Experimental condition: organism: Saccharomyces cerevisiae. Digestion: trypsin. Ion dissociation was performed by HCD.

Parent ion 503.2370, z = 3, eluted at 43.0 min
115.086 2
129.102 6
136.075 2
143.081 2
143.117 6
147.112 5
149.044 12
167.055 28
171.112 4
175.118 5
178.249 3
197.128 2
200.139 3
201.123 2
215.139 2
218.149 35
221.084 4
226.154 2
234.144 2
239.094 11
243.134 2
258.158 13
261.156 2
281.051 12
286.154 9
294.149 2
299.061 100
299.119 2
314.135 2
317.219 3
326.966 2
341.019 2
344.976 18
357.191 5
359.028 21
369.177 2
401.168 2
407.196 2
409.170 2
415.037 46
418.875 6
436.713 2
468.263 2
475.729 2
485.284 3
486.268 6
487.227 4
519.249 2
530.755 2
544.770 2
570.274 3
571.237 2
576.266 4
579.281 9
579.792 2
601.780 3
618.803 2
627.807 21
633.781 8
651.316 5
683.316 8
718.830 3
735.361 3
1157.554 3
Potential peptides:
1. AAVDNSHDKTM[Oxidation]FR [fairly high, 90%]
Molecular formula: C62H98N20O22S; Bonds covered: 9 of 12; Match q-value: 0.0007; Observed mass: 1506.689 Da; Stretches of unproven order: D8-K9, T10-F12
Labelled peaks: a2 at 115.086, b2 at 143.081, y1 at 175.118, y6^2 at 407.196, y7^2 at 475.729, y8^2 at 519.249, y4 at 570.274, y9^2 at 576.266, y10-CH4SO^2 at 601.780, y10^2 at 633.781, y11-CH4SO^2 at 651.316, y11^2 at 683.316, y12^2 at 718.830